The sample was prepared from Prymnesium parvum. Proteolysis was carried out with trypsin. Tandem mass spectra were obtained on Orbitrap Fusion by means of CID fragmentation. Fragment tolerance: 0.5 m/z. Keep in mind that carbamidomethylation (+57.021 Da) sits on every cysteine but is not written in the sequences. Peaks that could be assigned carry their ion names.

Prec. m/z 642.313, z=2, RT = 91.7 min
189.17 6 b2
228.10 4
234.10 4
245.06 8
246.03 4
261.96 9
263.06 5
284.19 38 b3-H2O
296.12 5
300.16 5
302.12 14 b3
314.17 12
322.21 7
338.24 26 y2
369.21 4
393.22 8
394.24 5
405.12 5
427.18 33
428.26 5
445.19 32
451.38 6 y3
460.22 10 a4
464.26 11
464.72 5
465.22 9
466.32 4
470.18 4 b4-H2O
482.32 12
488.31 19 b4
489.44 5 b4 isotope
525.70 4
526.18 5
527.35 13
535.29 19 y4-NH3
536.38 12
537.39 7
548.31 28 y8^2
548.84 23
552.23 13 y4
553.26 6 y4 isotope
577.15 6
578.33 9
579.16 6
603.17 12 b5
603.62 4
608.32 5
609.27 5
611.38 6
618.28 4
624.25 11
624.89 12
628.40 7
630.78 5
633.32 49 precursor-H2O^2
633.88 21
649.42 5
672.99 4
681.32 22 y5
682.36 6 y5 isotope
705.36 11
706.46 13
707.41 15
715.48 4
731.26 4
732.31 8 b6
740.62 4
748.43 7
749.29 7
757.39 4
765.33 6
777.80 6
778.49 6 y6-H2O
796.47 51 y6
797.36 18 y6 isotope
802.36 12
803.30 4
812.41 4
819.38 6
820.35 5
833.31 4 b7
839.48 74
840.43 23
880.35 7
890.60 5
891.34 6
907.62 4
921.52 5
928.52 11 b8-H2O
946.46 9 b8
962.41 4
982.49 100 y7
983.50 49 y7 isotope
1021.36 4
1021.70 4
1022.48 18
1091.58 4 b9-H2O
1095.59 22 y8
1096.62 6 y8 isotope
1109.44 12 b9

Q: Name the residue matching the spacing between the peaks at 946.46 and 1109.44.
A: A gap of 162.98 fits tyrosine (Y), residue mass 163.06.

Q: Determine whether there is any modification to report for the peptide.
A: No modifications to list.

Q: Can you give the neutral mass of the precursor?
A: 1282.611 Da [(m/z − 1.00728) × 2].

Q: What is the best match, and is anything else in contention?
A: TSIWDETLYR - 99%

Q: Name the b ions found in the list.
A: b2, b3, b4, b5, b6, b7, b8 and b9.

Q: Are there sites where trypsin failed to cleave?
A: None present.